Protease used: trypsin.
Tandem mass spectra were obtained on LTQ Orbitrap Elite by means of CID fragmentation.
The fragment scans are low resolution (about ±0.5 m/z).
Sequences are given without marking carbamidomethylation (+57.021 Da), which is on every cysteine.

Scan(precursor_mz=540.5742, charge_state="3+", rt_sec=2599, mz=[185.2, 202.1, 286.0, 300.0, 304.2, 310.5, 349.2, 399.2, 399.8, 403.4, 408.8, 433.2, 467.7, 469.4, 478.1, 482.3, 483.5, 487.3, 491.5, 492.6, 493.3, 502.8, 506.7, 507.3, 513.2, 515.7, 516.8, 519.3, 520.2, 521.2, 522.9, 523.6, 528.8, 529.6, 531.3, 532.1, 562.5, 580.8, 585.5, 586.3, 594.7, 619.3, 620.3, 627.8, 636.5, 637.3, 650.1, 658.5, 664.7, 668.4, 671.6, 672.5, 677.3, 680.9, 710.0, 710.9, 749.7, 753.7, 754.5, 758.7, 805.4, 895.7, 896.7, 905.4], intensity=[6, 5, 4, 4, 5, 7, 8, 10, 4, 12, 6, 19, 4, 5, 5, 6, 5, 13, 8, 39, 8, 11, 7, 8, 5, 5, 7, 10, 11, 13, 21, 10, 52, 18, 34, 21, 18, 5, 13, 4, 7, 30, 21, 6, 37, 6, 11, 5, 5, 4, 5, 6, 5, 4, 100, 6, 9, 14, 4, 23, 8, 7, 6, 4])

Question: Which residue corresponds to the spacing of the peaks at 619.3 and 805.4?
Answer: It works out to 186.1, which fits tryptophan (W) (residue mass 186.1).

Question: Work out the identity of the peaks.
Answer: 202.1 -> b2 | 304.2 -> y2 | 349.2 -> b3 | 399.2 -> b7-18^2+ | 403.4 -> y6^2+ | 433.2 -> y3 | 492.6 -> b8-18^2+ | 562.5 -> y4 | 585.5 -> b10-18^2+ | 619.3 -> y5 | 636.5 -> y10^2+ | 650.1 -> b11-18^2+ | 710.0 -> y11^2+ | 753.7 -> y12^2+ | 805.4 -> y6

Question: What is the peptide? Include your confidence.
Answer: NSFLHESWGEEER [99%]